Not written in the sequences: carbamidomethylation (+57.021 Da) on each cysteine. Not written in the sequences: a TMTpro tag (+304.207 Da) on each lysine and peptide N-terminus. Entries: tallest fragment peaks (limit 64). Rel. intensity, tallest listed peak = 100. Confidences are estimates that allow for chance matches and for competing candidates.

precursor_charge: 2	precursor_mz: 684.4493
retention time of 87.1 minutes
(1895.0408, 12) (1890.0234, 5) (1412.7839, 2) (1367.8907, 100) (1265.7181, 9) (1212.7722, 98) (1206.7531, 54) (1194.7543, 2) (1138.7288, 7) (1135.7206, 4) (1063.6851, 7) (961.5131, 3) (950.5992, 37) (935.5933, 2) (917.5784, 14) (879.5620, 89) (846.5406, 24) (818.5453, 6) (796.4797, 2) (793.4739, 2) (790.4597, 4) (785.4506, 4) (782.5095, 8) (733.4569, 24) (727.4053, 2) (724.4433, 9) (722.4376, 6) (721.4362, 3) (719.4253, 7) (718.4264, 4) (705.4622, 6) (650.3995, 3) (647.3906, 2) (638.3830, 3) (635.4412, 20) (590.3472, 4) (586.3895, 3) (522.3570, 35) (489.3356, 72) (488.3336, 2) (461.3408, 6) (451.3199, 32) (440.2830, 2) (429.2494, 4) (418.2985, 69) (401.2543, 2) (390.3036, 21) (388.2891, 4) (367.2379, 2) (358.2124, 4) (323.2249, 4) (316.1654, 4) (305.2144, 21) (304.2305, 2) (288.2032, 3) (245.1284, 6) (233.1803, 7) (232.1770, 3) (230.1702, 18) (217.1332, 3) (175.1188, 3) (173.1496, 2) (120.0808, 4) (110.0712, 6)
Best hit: IAPFLAK
Probability correct: 65%
Alternatives: LAPFIAK (confidence 30%)
The I/L forms fit the peaks equally well.
Fragment matches, taking the likeliest candidate:
451.3199,y(1)
522.3570,y(2)
635.4412,y(3)
782.5095,y(4)
879.5620,y(5)
440.2830,y(5)++
950.5992,y(6)
418.2985,b(1)
489.3356,b(2)
586.3895,b(3)
733.4569,b(4)
846.5406,b(5)
917.5784,b(6)
390.3036,a(1)
461.3408,a(2)
705.4622,a(4)
818.5453,a(5)
1367.8907,parent
217.1332,internal PF-CO
245.1284,internal PF
316.1654,internal APF
358.2124,internal PFL
429.2494,internal APFL
120.0808,immonium F
305.2144,tag ion

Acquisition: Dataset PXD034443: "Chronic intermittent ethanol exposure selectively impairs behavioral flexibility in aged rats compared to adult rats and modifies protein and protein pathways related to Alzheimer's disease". The biological source of the sample is Rattus norvegicus. The sample: material: hippocampus; time: young adult (8 weeks old at start); tmt mix: ethanol gavage and water gavage rats; fraction: 1. Digested with trypsin. Instrument | Q Exactive HF.